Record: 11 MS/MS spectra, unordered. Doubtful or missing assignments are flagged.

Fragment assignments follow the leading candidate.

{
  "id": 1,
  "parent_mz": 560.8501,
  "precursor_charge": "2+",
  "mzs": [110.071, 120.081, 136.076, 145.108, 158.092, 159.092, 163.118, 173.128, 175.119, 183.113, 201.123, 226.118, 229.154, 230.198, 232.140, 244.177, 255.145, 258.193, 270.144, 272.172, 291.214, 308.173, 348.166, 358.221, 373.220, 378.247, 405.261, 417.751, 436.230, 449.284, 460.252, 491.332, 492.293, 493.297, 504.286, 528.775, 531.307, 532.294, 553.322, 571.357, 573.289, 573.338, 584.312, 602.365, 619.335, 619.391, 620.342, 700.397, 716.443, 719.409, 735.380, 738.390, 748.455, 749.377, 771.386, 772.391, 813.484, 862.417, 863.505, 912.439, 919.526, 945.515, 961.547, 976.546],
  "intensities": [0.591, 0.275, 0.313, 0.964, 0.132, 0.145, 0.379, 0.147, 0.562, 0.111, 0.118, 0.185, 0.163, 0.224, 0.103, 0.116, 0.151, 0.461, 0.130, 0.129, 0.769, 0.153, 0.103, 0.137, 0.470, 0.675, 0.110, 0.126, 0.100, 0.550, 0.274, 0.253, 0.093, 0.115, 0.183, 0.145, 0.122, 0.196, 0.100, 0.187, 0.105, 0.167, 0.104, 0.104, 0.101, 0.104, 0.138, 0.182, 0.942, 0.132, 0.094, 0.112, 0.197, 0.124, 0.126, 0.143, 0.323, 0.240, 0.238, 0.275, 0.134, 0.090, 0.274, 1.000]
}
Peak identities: y1 +K[+144.1021] = 291.214 | y2 +S = 378.247 | y3 +L = 491.332 | y4 +Q = 619.391 | y5 +P = 716.443 | y6 +F = 863.505 | b1 +[+144.1021]-L = 258.193 | b2 +F = 405.261 | y4-17 = 602.365 | a1 = 230.198 | imm(F) = 120.081 | whole tag = 145.108
Proposed sequence: [+144.1021]-LFPQLSK[+144.1021]
Est. probability: 0.95
PTMs: an iTRAQ 4-plex tag on the N-terminus and an iTRAQ 4-plex tag on K7; Backbone bonds with an ion: 6 of 6; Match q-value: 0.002

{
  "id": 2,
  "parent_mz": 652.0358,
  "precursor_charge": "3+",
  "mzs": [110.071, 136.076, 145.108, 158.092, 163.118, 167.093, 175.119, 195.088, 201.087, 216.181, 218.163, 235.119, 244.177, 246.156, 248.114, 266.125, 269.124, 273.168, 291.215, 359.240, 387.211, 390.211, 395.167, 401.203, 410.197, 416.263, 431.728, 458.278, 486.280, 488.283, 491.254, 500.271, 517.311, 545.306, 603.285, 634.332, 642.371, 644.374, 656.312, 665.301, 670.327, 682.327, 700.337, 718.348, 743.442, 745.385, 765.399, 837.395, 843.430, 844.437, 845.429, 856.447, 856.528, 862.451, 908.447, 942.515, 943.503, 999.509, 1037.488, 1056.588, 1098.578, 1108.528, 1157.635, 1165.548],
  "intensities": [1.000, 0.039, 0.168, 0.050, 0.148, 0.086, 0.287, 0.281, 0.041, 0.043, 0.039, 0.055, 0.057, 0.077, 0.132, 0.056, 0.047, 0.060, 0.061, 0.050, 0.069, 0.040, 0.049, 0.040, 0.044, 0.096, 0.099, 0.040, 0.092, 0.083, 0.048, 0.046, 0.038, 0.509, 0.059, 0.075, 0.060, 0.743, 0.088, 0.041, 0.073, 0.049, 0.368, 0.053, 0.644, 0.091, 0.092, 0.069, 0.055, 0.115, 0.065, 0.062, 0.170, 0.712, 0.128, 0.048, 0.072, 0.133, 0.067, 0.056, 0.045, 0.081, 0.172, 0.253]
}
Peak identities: none made
Proposed sequence: none found

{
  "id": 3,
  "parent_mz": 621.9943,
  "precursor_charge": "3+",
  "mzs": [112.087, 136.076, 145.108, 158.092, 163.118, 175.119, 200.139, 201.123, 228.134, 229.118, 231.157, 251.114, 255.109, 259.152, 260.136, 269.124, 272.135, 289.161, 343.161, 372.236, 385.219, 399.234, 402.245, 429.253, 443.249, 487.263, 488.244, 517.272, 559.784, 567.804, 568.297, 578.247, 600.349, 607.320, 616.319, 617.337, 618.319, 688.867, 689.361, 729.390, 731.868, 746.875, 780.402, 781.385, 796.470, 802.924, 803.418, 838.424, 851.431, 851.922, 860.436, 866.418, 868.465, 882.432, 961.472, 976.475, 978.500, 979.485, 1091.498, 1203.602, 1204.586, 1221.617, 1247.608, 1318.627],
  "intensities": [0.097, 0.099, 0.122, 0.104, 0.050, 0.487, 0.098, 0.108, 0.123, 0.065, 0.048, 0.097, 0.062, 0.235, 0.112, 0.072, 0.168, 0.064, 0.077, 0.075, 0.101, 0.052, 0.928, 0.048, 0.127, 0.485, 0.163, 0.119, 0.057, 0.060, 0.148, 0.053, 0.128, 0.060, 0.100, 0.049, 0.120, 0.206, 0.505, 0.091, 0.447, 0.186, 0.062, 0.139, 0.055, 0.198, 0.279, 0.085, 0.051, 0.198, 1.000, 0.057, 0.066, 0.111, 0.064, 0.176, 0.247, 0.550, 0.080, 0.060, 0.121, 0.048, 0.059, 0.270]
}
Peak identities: none made
Proposed sequence: not identified

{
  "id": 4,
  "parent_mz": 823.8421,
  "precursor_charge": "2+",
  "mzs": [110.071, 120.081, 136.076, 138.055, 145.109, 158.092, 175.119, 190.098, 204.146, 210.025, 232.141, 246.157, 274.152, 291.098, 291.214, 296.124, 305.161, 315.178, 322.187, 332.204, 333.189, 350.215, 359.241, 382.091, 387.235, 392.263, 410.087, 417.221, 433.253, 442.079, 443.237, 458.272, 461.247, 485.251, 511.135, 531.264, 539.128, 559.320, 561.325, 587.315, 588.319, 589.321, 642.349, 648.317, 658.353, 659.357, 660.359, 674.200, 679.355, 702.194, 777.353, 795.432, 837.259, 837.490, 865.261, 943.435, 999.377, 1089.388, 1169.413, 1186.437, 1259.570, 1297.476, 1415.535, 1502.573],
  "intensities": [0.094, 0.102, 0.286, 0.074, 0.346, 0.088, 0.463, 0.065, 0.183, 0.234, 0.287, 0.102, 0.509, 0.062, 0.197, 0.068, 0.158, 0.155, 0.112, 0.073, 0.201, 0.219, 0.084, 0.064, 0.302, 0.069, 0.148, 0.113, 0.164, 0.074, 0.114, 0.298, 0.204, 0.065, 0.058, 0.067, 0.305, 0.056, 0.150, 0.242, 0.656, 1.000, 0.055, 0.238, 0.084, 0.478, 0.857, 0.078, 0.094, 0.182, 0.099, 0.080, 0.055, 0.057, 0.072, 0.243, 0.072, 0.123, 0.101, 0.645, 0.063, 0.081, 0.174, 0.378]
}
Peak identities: none made
Proposed sequence: no confident match

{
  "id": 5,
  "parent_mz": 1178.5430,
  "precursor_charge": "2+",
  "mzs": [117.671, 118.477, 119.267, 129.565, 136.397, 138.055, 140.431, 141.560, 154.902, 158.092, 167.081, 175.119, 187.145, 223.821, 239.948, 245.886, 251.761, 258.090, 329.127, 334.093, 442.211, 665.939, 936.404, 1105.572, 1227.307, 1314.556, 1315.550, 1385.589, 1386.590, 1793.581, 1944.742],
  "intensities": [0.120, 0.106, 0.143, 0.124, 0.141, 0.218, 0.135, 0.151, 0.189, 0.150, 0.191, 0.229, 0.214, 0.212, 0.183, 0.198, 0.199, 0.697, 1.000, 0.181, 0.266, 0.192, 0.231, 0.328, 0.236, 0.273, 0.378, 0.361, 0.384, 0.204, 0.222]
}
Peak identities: none made
Proposed sequence: not identified

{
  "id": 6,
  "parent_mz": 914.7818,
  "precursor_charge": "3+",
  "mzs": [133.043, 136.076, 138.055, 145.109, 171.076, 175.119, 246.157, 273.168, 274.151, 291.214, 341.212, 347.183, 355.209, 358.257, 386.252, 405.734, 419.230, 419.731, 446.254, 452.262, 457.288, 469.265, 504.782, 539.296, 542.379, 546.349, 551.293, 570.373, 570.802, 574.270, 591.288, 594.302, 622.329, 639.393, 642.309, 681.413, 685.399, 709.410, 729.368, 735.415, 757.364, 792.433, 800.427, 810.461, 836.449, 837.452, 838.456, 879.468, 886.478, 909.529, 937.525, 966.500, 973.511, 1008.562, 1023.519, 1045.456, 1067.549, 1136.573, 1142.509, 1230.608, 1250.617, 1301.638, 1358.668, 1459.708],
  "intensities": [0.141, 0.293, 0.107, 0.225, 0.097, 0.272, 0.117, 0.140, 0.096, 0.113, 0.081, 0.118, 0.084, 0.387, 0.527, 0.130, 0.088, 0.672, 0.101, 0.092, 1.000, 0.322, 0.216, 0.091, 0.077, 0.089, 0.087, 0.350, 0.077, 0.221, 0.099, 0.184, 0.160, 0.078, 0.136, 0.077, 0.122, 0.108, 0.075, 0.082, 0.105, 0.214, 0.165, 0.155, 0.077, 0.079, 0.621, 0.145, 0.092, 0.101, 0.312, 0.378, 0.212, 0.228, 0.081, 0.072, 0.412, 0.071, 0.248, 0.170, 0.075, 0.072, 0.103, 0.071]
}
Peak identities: none made
Proposed sequence: unidentified

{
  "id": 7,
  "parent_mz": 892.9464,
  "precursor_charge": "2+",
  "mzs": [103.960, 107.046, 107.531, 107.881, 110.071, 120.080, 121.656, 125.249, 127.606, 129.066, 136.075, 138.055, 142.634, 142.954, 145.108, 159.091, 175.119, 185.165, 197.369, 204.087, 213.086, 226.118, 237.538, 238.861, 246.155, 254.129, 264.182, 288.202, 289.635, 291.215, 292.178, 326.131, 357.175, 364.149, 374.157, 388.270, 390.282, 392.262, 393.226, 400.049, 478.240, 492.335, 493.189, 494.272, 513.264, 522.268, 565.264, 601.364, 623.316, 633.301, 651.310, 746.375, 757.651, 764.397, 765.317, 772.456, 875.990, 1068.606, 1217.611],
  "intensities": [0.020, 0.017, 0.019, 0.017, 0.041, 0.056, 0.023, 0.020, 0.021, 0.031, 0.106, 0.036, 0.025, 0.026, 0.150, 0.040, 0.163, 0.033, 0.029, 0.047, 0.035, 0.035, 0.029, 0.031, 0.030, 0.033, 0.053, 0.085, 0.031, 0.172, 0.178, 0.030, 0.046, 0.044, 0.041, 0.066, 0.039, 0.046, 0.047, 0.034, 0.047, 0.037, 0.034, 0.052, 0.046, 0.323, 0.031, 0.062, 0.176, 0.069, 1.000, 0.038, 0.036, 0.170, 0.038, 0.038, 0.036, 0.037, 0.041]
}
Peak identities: none made
Proposed sequence: no reliable match

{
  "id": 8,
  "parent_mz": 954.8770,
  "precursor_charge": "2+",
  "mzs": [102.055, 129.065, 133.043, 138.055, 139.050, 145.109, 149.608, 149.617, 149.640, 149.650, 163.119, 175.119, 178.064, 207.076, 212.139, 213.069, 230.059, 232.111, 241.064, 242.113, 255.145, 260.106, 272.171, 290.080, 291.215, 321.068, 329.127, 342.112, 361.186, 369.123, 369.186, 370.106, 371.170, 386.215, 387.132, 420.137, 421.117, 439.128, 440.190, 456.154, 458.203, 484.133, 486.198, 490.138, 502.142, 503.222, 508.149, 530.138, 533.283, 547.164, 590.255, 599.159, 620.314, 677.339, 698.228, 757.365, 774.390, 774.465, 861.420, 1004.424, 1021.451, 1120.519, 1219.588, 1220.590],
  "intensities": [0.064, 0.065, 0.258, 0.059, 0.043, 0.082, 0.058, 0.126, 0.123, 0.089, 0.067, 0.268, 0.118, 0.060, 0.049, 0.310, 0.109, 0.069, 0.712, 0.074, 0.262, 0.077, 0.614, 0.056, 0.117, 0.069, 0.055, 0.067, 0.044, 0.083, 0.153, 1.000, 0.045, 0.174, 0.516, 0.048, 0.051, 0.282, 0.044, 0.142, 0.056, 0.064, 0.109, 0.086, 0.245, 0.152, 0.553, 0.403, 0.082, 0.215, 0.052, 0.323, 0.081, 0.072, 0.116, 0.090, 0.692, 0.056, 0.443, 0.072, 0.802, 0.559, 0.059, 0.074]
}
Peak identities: none made
Proposed sequence: unassigned

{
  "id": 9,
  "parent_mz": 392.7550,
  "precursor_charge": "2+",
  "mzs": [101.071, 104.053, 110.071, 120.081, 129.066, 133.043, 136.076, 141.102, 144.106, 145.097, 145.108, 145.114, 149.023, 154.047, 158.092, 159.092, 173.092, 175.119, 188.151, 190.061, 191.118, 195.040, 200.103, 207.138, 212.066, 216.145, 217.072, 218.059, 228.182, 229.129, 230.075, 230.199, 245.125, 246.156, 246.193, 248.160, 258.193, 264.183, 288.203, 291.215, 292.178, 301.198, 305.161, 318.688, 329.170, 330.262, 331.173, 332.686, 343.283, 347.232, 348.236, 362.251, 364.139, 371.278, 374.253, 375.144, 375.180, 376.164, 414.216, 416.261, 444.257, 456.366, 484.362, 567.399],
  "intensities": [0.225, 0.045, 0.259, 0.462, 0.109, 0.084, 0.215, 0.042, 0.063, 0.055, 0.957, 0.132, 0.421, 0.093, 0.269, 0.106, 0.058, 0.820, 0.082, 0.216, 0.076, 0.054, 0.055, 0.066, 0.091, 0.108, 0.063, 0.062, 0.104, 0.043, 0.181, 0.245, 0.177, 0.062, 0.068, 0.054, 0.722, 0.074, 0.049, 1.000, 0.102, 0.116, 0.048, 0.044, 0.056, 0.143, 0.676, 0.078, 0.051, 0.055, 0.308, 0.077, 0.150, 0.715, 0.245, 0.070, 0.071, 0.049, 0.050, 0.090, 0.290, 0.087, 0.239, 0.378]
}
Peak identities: none made
Proposed sequence: none found

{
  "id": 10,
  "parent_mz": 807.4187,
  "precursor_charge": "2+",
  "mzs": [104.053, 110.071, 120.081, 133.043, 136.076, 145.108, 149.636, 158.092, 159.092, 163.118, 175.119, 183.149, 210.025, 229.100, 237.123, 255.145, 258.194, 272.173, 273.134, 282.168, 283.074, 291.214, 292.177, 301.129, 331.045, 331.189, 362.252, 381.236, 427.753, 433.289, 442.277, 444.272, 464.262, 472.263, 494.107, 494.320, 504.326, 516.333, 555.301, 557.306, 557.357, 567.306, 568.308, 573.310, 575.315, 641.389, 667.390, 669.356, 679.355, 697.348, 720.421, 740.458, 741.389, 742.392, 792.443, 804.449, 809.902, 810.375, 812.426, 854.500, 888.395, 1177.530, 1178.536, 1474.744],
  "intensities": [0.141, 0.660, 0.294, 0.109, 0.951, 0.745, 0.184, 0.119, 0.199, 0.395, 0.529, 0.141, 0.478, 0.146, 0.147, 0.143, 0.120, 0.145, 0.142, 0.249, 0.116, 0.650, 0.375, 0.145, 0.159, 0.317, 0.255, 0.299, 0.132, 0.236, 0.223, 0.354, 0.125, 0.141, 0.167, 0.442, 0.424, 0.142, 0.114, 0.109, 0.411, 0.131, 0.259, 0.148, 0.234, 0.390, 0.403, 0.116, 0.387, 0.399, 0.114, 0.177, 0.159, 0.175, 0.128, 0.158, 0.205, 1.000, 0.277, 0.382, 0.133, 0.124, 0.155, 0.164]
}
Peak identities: none made
Proposed sequence: no reliable match

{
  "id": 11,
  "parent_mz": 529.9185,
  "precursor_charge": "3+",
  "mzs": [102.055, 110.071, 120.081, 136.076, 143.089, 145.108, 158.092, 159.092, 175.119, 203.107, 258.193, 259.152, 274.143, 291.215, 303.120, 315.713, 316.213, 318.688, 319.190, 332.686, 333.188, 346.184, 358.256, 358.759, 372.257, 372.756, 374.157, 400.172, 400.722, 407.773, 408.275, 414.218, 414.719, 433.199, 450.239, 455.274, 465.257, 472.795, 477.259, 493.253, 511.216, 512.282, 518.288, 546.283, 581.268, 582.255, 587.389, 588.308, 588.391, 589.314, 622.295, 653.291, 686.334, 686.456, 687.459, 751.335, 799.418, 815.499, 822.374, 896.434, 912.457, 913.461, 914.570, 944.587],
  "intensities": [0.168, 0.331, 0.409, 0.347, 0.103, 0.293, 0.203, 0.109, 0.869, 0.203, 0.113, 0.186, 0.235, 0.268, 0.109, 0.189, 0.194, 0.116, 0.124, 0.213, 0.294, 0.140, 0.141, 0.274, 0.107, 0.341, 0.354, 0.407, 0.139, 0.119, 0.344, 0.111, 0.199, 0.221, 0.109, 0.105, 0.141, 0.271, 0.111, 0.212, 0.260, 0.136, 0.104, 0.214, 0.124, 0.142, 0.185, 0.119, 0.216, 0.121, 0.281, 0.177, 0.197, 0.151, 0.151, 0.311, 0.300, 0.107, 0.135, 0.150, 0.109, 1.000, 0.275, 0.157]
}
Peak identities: none made
Proposed sequence: no confident match

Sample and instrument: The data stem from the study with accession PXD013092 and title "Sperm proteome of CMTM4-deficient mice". In terms of species, the sample is from Mus musculus. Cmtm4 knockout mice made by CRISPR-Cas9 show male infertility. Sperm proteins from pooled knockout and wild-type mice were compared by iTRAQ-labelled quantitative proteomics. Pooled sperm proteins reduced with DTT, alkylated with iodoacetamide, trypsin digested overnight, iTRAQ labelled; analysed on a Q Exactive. Conditions of this sample: material: sperm; itraq mix: Cmtm4 knockout and wild type. Enzyme: trypsin. What were the spectra measured on? Q Exactive.